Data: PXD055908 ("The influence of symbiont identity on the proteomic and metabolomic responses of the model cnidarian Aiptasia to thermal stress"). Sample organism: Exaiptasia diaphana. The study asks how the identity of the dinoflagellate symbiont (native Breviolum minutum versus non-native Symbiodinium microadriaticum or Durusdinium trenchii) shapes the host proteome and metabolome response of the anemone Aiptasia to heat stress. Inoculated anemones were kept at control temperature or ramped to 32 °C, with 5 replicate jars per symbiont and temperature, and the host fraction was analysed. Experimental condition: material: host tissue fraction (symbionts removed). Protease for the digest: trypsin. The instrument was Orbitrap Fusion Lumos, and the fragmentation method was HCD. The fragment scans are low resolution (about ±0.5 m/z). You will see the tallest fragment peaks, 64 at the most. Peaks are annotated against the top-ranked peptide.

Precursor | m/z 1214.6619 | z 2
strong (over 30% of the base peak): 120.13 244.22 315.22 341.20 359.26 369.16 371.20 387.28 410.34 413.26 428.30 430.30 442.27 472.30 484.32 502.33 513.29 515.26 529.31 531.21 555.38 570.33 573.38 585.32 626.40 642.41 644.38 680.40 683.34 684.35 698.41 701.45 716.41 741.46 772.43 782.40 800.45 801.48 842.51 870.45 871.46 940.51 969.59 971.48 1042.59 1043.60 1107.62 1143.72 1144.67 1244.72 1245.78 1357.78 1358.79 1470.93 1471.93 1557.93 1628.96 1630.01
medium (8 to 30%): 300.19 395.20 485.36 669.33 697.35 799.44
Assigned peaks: y2 at 244.22, y3 at 315.22, y4 at 430.30, y5 at 529.31, y6 at 642.41, y7 at 741.46, y8 at 842.51, y9 at 971.48, y10 at 1042.59, y11 at 1143.72, y12 at 1244.72, y13 at 1357.78, y14 at 1470.93, y15 at 1557.93, y16 at 1628.96, b4 at 387.28, b5 at 502.33, b6 at 573.38, b7 at 644.38, b8 at 701.45, b9 at 800.45, b10 at 871.46, b5-H2O at 484.32, b7-H2O at 626.40, b8-H2O at 683.34, b11-H2O at 940.51, b9+i at 801.48, y11+i at 1144.67, y12+i at 1245.78, y13+i at 1358.79, y16+i at 1630.01
Best match: TAITDAAGVASLLTTAETVIVDAPK
How sure: high
Mods: none
Error: -0.7 ppm
Matched intensity: 57%
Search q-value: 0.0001
Protein's organism: Exaiptasia diaphana
Measured neutral mass: 2427.309 Da